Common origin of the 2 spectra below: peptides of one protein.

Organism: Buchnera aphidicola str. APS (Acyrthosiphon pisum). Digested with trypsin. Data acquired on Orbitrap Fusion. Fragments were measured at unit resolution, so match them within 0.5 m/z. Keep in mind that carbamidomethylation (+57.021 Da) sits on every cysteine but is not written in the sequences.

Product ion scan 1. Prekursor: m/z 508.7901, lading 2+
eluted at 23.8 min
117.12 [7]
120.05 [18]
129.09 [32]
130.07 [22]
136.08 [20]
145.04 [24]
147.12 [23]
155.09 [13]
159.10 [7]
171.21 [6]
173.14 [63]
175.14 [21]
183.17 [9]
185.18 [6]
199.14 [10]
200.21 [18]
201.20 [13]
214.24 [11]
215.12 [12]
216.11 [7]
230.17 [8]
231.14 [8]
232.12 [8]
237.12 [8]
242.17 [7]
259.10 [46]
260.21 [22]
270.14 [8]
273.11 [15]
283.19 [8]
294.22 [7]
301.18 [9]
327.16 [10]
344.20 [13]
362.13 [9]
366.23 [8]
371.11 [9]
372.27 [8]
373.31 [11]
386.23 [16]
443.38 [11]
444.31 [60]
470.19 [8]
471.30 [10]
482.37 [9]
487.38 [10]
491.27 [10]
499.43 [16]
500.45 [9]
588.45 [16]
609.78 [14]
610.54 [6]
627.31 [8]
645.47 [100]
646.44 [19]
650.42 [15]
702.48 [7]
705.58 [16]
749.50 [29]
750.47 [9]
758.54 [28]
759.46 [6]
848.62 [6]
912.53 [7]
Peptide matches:
  SGNIGSQLLK, probability 0.99
Peaks accounted for:
m/z 645.47: y6
m/z 259.10: b3
m/z 129.09: y1-18
m/z 758.54: y7
m/z 145.04: b2
m/z 147.12: y1
m/z 260.21: y2
m/z 646.44: y6 13C
m/z 588.45: y5
m/z 344.20: a4
m/z 373.31: y3
m/z 117.12: a2
m/z 912.53: y9-17
m/z 759.46: y7 13C

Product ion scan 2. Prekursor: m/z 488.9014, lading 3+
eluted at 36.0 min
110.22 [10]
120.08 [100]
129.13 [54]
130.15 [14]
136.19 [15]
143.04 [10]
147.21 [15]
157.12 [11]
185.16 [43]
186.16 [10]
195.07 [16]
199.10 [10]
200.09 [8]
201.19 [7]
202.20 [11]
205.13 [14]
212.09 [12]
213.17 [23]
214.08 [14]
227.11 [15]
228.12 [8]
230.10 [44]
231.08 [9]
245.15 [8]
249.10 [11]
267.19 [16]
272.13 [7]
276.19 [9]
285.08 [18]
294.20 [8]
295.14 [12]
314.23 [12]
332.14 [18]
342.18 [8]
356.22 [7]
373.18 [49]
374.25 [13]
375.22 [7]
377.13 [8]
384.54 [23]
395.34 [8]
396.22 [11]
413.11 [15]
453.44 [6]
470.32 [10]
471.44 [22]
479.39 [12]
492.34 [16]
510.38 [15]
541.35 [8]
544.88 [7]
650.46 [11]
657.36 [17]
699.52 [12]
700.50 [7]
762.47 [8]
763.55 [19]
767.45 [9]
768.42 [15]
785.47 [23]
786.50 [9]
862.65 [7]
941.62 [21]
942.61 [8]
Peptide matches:
  DNFFGVQFHPEK, probability 0.99
Peaks accounted for:
m/z 120.08: imm F
m/z 129.13: y1-18
m/z 373.18: y3
m/z 230.10: b2
m/z 785.47: y6
m/z 471.44: y8^2
m/z 941.62: y8
m/z 657.36: y5
m/z 492.34: y4-18
m/z 768.42: y6-17
m/z 510.38: y4
m/z 147.21: y1
m/z 374.25: y3 13C
m/z 212.09: b2-18
m/z 202.20: a2
m/z 110.22: imm H
m/z 276.19: y2
m/z 767.45: y6-18
m/z 786.50: y6 13C
m/z 942.61: y8 13C
m/z 377.13: b3
m/z 544.88: y9^2
m/z 356.22: y3-17

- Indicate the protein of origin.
  Imidazole glycerol phosphate synthase subunit HisH (hisH, P57204).

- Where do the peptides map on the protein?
  DNFFGVQFHPEK (170-181), SGNIGSQLLK (182-191).

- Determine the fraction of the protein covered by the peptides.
  Covered residues: 22/196 (11%).